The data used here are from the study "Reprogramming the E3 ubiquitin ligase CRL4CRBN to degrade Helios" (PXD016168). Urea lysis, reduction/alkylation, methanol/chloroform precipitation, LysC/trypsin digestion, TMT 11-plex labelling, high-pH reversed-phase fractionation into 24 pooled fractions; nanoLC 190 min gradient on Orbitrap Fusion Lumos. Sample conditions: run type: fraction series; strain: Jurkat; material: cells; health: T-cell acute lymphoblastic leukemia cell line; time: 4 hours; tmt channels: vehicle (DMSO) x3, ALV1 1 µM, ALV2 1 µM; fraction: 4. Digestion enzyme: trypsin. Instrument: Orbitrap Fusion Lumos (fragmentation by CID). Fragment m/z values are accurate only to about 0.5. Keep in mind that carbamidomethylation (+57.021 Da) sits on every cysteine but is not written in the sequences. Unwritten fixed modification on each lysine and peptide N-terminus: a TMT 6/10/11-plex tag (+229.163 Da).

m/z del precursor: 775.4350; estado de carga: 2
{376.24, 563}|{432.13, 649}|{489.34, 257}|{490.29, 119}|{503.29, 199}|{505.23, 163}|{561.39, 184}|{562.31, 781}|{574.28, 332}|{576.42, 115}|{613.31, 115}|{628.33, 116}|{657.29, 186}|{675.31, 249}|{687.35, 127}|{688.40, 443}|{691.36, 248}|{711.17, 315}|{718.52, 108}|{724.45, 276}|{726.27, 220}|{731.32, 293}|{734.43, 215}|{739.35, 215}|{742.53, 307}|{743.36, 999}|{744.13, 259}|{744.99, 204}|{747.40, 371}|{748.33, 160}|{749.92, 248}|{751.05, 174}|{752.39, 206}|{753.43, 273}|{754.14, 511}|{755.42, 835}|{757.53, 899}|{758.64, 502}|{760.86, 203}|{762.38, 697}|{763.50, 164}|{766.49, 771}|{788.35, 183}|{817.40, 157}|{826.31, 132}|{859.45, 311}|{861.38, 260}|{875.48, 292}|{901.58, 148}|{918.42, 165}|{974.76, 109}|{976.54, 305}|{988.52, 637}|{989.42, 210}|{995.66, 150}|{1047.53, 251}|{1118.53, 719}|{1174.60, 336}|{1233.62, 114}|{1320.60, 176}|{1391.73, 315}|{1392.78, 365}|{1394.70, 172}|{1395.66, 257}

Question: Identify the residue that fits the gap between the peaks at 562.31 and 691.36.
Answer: A difference of 129.05 is observed; it matches glutamate (E), residue mass 129.04.

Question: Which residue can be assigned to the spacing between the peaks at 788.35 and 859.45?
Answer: The residue mass of alanine (A) is 71.04, which matches the gap of 71.10.

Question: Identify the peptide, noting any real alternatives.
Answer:
1. SDAATIAEWK (high)

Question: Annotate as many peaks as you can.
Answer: y2 = 562.31 | precursor-H2O++ = 766.49 | y8 = 1118.53 | y4 = 762.38 | b2 = 432.13 | b8 = 988.52 | y1 = 376.24 | b9 = 1174.60 | b4 = 574.28 | b7 = 859.45 | y6 = 976.54 | y5 = 875.48 | y7 = 1047.53 | b5 = 675.31 | y3 = 691.36 | b8 iso1 = 989.42 | b3 = 503.29 | b5-H2O = 657.29 | b6 = 788.35 | y4 iso1 = 763.50 | y9 = 1233.62

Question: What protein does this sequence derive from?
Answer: Spectrin beta chain, non-erythrocytic 1 (SPTBN1, Q01082), residues 1771 to 1780.

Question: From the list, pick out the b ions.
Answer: b2, b3, b4, b5, b6, b7, b8 and b9.

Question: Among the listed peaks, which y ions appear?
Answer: y1, y2, y3, y4, y5, y6, y7, y8 and y9.

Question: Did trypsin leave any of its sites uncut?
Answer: None present.